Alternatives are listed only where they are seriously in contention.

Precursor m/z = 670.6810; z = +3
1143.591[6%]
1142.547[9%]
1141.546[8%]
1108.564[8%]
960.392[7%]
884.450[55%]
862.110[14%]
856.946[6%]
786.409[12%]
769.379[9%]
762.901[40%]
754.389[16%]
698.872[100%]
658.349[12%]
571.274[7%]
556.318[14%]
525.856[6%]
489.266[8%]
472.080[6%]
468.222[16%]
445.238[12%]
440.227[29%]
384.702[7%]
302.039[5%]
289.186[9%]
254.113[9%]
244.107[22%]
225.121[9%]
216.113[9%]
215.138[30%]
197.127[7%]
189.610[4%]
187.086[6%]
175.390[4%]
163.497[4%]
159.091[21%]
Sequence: ELGWQPRPVEESIAEAAK - high, 90%
Mods: none
Precursor mass error: -0.3 ppm
Precursor neutral mass: 2009.021 Da
Residues the ladder does not order: E1-L2, G3-W4, P6-R7, P8-I13, A14-E15, A16-K18
Labelled peaks: 159.09 imm. W, 197.13 int(PV), 215.14 a2, 216.11 int(GW-CO), 225.12 b2-H2O, 244.11 int(GW), 289.19 y3, 468.22 b4-H2O, 489.27 y5, 698.87 y13^2, 754.39 y14-NH3^2, 762.90 y14^2, 884.45 y16^2, 1143.59 y11

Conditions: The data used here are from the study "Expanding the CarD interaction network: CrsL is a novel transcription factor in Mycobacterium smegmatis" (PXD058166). Material from Mycolicibacterium smegmatis was analysed. Sample conditions: material: cells; genotype: CarD-FLAG; treatment: anhydrotetracycline induction; dose: 1 ng/mL anhydrotetracycline; time: stationary phase (24 h); medium: Middlebrook 7H9 with 0.2% glycerol and 0.05% Tween 80; extract: anti-FLAG immunoprecipitation eluate. Proteolysis was carried out with trypsin. How were the spectra acquired? On Orbitrap Fusion Lumos, using HCD.